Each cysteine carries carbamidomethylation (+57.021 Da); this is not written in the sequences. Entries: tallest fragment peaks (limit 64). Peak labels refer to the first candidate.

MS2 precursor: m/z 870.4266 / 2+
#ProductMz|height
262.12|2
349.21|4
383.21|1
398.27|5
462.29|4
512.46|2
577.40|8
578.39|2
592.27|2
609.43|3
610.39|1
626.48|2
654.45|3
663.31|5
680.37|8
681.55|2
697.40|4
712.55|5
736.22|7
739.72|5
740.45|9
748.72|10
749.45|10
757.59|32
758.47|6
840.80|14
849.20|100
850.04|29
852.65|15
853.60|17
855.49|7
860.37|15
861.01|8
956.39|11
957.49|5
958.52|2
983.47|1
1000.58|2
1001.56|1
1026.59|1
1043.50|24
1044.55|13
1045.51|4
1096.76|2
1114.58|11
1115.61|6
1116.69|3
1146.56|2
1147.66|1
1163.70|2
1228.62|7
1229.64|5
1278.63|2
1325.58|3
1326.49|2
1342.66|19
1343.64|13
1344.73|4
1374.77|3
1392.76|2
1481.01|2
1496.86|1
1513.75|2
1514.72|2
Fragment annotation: 349.21 -> y3; 462.29 -> y4; 577.40 -> y5; 740.45 -> y6; 855.49 -> y7; 956.39 -> y8; 1043.50 -> y9; 1114.58 -> y10; 1228.62 -> y11; 1342.66 -> y12; 1513.75 -> y13; 757.59 -> y13++; 398.27 -> b3; 512.46 -> b4; 626.48 -> b5; 697.40 -> b6; 1000.58 -> b9; 1163.70 -> b10; 1278.63 -> b11; 1325.58 -> y12-NH3; 609.43 -> b5-NH3; 680.37 -> b6-NH3; 1374.77 -> b12-NH3; 578.39 -> y5 isotope; 610.39 -> b5-NH3 isotope; 681.55 -> b6-NH3 isotope; 957.49 -> y8 isotope; 1001.56 -> b9 isotope; 1044.55 -> y9 isotope; 1115.61 -> y10 isotope; 1229.64 -> y11 isotope; 1326.49 -> y12-NH3 isotope; 1343.64 -> y12 isotope; 1514.72 -> y13 isotope
Potential peptides: {"LIK(+43.01)NNASTDYDLSDK": 0.90}
Modified residues: carbamylation on K3 | Precursor error: +0.7 ppm | Share of listed intensity explained: 45% | Cleavages seen: 11 of 14

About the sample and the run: The study covers Homo sapiens and Mus musculus. The sample: method: CID, ion trap MS/MS peak list (MaxQuant). Proteolysis was carried out with trypsin. Fragment m/z values are accurate only to about 0.5.